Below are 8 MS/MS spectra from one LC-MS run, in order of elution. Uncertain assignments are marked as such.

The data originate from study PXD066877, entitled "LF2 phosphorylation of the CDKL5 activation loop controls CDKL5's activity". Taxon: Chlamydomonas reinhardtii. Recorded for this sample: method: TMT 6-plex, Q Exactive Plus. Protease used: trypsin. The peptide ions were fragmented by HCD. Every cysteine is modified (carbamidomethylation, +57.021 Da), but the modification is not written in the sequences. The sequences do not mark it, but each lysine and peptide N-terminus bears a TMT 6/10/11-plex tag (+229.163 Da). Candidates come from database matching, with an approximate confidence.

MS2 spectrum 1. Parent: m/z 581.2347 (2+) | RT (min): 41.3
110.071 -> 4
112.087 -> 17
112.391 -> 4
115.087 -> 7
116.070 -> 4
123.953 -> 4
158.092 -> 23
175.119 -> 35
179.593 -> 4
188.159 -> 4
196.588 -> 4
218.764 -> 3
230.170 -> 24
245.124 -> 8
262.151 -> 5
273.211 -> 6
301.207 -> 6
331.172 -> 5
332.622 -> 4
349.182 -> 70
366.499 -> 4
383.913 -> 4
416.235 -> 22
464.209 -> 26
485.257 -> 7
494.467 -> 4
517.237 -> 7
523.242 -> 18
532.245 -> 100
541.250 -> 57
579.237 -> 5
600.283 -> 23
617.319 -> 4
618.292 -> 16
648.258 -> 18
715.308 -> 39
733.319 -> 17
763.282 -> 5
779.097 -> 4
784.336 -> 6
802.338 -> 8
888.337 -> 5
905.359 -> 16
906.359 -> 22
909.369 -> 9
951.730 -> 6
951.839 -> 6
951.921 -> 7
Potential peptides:
* ADS[+79.9663]DDSSR (confidence 99%)
Molecular formula: C38[13C]4H70N12[15N]O23P; Explained intensity: 64%; Bond coverage: 7 of 7; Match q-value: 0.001; Species: Chlamydomonas reinhardtii
Matched peaks:
112.087,imm R-NH3
158.092,y1-NH3
175.119,y1
230.170,tag ion
245.124,y2-NH3
262.151,y2
273.211,a1
301.207,b1
331.172,y3-H2O
349.182,y3
416.235,b2
464.209,y4
485.257,b3-H3PO4
532.245,precursor-H3PO4^2+
579.237,y5
600.283,b4-H3PO4
648.258,y6-H3PO4
715.308,b5-H3PO4
763.282,y7-H3PO4
802.338,b6-H3PO4

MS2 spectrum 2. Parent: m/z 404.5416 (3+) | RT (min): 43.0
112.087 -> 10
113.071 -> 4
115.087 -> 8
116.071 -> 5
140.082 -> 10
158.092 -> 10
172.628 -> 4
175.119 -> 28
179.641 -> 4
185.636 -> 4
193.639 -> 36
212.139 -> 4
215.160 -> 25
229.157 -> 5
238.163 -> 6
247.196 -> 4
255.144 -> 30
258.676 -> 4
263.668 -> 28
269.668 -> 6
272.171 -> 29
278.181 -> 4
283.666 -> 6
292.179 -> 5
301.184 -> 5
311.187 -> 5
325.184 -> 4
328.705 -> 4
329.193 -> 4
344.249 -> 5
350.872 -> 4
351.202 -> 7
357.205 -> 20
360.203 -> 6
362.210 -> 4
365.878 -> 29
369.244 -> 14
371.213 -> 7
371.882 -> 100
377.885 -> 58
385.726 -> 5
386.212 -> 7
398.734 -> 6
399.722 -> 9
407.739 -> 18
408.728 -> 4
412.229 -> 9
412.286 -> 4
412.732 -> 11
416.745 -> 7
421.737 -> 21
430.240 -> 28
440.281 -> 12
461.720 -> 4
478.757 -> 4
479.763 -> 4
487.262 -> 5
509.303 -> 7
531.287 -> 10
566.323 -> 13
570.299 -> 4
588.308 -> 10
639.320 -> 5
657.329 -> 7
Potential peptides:
* RAS[+79.9663]GTGTPR (confidence 99%)
Molecular formula: C43[13C]4H84N16[15N]O18P; Explained intensity: 51%; Bond coverage: 7 of 8; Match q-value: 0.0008; Species: Chlamydomonas reinhardtii
Matched peaks:
112.087,imm R-NH3
158.092,y1-NH3
175.119,y1
193.639,b1^2+
229.157,b2^2+
255.144,y2-NH3
263.668,b3-H3PO4^2+
272.171,y2
292.179,b4-H3PO4^2+
371.213,b6-H3PO4^2+
371.882,precursor-H3PO4^3+
412.229,y4-H2O
421.737,b7-H3PO4^2+
430.240,y4
440.281,b2-NH3
461.720,b7-H2O^2+
531.287,y5
570.299,y6-H2O
588.308,y6
657.329,y7-H3PO4

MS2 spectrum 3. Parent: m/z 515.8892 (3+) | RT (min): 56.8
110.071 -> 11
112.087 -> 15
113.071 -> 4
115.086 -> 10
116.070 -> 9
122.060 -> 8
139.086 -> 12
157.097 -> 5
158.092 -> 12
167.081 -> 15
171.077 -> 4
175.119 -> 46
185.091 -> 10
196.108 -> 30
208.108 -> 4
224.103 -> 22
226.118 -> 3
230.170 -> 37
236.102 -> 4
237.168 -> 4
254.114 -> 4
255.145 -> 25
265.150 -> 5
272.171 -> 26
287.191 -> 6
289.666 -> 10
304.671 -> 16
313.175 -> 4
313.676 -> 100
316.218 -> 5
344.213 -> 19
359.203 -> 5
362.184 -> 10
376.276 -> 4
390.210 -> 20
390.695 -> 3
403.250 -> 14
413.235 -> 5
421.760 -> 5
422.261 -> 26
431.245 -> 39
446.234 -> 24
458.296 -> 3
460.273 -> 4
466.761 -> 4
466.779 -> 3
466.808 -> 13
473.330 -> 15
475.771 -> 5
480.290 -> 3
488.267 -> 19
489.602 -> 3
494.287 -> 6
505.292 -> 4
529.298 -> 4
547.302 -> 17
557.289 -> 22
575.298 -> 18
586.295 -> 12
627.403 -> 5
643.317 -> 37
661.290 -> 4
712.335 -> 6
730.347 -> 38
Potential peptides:
* GGSGSPS[+79.9663]GGM[+15.9949]SSPR (confidence 85%)
* GGSGS[+79.9663]PSGGM[+15.9949]SSPR (confidence 5%)
* GGSGSPSGGM[+15.9949]S[+79.9663]SPR (confidence 5%)
Molecular formula: C54[13C]4H98N18[15N]O26PS; Explained intensity: 46%; Bond coverage: 9 of 13
Matched peaks for the leading candidate:
112.087,imm R-NH3
158.092,y1-NH3
175.119,y1
230.170,tag ion
255.145,y2-NH3
272.171,y2
287.191,b1
316.218,a2
344.213,b2
359.203,y3
403.250,a3
413.235,b3-H2O
431.245,b3
446.234,y4
460.273,a4
488.267,b4
547.302,a5
557.289,b5-H2O
575.298,b5
586.295,y6-CH4SO
643.317,y7-CH4SO

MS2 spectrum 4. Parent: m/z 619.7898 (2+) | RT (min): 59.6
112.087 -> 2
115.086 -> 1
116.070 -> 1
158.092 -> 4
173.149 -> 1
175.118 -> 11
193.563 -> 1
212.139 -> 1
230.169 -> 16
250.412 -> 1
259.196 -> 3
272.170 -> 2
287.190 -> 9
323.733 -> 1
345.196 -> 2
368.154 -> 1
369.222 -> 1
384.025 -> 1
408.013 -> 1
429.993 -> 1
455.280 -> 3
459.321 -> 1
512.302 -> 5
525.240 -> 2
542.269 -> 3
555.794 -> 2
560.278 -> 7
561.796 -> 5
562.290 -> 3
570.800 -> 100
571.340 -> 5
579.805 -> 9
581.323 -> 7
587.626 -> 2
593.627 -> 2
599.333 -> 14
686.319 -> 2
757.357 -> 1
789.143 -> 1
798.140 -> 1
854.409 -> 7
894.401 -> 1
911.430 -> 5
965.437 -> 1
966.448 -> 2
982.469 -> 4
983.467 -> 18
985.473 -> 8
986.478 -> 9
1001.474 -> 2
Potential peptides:
* GPAGS[+79.9663]PSNSR (confidence 50%)
* GPAGSPSNS[+79.9663]R (confidence 25%)
* GPAGSPS[+79.9663]NSR (confidence 20%)
Species: Chlamydomonas reinhardtii
Matched peaks for the leading candidate:
112.087,imm R-NH3
158.092,y1-NH3
175.118,y1
230.169,tag ion
259.196,a1
287.190,b1
455.280,b3
512.302,b4
542.269,y5-H2O
560.278,y5
570.800,precursor-H3PO4^2+
581.323,b5-H3PO4
686.319,y7-H3PO4
757.357,y8-H3PO4
854.409,y9-H3PO4

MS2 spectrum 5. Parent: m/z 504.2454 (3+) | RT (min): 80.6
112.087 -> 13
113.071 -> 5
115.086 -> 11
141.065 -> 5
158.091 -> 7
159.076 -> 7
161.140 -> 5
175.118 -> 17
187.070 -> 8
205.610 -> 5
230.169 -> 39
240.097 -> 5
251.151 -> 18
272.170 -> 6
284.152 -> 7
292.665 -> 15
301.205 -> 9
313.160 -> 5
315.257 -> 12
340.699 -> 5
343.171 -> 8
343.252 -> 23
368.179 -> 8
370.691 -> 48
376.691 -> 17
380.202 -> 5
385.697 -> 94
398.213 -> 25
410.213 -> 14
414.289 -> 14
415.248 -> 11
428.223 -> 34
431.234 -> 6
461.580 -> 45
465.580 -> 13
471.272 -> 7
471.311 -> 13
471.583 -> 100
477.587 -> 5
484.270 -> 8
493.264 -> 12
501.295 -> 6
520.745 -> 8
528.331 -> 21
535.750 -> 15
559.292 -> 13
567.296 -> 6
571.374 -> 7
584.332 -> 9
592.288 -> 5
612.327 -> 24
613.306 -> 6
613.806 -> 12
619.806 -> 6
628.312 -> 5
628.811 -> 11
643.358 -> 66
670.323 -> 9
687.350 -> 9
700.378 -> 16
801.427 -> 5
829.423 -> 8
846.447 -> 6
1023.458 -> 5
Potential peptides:
* LAGGDGERPSS[+79.9663]R (confidence 70%)
* LAGGDGERPS[+79.9663]SR (confidence 30%)
Species: Chlamydomonas reinhardtii
Matched peaks for the leading candidate:
112.087,imm R-NH3
158.091,y1-NH3
159.076,int(GE-CO)
175.118,y1
187.070,int(GE)
230.169,tag ion
292.665,y5-H3PO4^2+
315.257,a1
343.171,int(GER)
343.252,b1
385.697,y7-H3PO4^2+
414.289,b2
428.223,y4-H3PO4
471.311,b3
471.583,precursor-H3PO4^3+
493.264,b8^2+
528.331,b4
535.750,y11-H3PO4^2+
643.358,b5
700.378,b6
801.427,a7
829.423,b7

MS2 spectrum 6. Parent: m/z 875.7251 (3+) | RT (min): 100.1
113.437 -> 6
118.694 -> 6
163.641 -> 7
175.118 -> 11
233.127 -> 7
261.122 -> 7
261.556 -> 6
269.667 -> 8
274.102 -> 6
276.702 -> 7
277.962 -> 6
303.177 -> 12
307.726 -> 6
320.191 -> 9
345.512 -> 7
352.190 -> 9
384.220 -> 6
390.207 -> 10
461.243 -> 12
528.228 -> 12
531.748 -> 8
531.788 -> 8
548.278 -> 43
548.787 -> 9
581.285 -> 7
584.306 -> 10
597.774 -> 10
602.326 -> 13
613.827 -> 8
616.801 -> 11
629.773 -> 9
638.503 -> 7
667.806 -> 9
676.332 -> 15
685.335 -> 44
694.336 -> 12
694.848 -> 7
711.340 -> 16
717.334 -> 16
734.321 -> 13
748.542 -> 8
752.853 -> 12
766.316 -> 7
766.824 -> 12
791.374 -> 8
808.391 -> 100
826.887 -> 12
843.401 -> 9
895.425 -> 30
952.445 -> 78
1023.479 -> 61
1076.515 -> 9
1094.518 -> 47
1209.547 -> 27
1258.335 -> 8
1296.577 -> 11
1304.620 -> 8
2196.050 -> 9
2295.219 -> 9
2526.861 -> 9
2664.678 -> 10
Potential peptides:
* RM[+15.9949]S[+79.9663]TAGGSAGGASDAAGSPYSASAGR (confidence 70%)
* RM[+15.9949]ST[+79.9663]AGGSAGGASDAAGSPYSASAGR (confidence 25%)
Species: Chlamydomonas reinhardtii
Matched peaks for the leading candidate:
175.118,y1
233.127,int(PY-CO)
261.122,int(PY)
274.102,int(ASD)
303.177,y3
352.190,b4-H3PO4^2+
390.207,y4
461.243,y5
528.228,b8-H2O^2+
548.278,y6
602.326,b3-H3PO4
629.773,b11^2+
711.340,y7
717.334,b14-H3PO4^2+
752.853,b15-H3PO4^2+
766.316,b14^2+
766.824,b14^2+ isotope
791.374,y8-NH3
808.391,y8
895.425,y9
952.445,y10
1023.479,y11
1076.515,y12-H2O
1094.518,y12
1209.547,y13
1296.577,y14

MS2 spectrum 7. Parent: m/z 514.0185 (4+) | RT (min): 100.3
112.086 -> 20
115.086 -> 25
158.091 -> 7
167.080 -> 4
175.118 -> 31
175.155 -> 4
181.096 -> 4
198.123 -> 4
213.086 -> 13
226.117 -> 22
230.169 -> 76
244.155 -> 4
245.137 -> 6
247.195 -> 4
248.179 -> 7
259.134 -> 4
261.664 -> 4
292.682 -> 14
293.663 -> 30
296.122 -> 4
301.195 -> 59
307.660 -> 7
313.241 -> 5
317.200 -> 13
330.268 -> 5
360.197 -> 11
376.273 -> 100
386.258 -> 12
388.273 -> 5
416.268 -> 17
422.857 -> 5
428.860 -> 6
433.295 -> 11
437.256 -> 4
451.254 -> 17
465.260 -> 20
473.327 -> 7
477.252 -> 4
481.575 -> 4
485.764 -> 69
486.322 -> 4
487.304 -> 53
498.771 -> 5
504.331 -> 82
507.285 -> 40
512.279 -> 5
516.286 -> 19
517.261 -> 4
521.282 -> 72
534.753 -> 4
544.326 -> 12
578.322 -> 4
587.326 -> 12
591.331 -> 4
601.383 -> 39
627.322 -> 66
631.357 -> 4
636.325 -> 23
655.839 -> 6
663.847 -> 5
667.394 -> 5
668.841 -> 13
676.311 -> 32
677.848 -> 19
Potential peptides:
* SVQSNRS[+79.9663]APDTPQK (confidence 98%)
Molecular formula: C77[13C]8H144N23[15N]2O31P; Explained intensity: 68%; Bond coverage: 10 of 13; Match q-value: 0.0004; Species: Chlamydomonas reinhardtii
Matched peaks:
112.086,imm R-NH3
198.123,int(PQ-CO)
213.086,int(PD)
226.117,int(PQ)
230.169,tag ion
244.155,y2-NH3^2+
292.682,y3-NH3^2+
301.195,y3^2+
317.200,b1
376.273,y1
388.273,a2
416.268,b2
451.254,b6^2+
485.764,b7-H3PO4^2+
486.322,y2-H2O
487.304,y2-NH3
504.331,y2
521.282,b8-H3PO4^2+
534.753,b7^2+
544.326,b3
601.383,y3
627.322,b10-H3PO4^2+
631.357,b4
676.311,b10^2+
677.848,b11-H3PO4^2+

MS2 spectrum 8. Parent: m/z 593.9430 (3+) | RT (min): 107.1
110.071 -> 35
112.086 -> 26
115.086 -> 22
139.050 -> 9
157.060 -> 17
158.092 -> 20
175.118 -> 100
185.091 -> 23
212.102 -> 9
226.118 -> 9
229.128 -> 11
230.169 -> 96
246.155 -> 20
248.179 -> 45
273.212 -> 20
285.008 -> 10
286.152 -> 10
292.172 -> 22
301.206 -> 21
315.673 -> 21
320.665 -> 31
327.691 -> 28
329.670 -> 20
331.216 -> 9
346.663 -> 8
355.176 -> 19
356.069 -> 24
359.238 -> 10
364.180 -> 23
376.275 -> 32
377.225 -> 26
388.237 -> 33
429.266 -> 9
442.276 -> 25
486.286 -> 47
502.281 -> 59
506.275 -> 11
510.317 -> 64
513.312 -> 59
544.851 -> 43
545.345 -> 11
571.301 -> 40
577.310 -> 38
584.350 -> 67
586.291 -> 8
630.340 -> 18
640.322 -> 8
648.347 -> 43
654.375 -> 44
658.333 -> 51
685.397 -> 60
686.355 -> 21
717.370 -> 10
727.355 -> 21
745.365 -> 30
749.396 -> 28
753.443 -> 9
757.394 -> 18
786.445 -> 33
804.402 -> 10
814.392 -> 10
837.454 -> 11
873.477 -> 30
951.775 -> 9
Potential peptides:
* TGNS[+79.9663]SSSTTAAM[+15.9949]IAR (confidence 85%)
* TGNSS[+79.9663]SSTTAAM[+15.9949]IAR (confidence 10%)
Molecular formula: C64[13C]4H120N20[15N]O30PS; Explained intensity: 51%; Bond coverage: 10 of 14; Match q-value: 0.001; Species: Chlamydomonas reinhardtii
Matched peaks for the leading candidate:
112.086,imm R-NH3
158.092,y1-NH3
175.118,y1
229.128,y2-NH3
230.169,tag ion
246.155,y2
331.216,b1
359.238,y3
388.237,b2
442.276,y4-CH4SO
502.281,b3
506.275,y4
513.312,y5-CH4SO
571.301,b4-H3PO4
577.310,y5
584.350,y6-CH4SO
648.347,y6
658.333,b5-H3PO4
685.397,y7-CH4SO
745.365,b6-H3PO4
749.396,y7
786.445,y8-CH4SO
873.477,y9-CH4SO